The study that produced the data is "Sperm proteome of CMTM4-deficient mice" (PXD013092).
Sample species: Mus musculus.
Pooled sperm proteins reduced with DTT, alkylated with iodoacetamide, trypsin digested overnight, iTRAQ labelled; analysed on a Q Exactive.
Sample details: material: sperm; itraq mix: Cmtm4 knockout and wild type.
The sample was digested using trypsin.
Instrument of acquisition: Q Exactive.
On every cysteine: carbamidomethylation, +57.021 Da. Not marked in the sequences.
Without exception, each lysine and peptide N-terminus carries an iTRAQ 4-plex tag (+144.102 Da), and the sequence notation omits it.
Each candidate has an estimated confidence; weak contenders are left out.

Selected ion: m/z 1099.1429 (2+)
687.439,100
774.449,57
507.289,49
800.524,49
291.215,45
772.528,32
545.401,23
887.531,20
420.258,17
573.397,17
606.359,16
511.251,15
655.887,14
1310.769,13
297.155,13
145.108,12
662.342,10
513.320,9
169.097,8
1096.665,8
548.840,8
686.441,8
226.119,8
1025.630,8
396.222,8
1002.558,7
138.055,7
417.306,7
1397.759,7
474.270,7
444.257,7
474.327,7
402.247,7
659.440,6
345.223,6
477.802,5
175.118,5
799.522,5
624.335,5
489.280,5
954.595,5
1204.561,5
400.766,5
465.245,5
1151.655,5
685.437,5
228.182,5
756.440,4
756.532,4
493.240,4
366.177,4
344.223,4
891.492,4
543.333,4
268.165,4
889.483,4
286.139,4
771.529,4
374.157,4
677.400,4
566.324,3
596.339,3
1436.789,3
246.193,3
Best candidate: KGVNLPGAAVDLPAVSEK
Probability: 0.99
Matched intensity: 79%
Residues whose order the peaks leave open: P6-G7
Peak annotations: 687.439 b4; 774.449 y6; 507.289 y3; 800.524 b5; 291.215 y1; 772.528 a5; 545.401 a3; 887.531 y7; 420.258 y2; 573.397 b3; 606.359 y4; 511.251 int(PGAAVD); 655.887 b11++; 1310.769 b11; 297.155 int(PGAA); 145.108 whole tag; 169.097 int(PA); 1096.665 b9; 548.840 b9++; 226.119 int(PGA); 1025.630 b8; 396.222 int(PGAAV); 1002.558 y8; 417.306 b1; 474.327 b2; 402.247 y2-H2O; 659.440 a4; 489.280 y3-H2O; 954.595 b7; 756.440 y6-H2O; 268.165 int(LPG); 286.139 int(AVD); 677.400 y5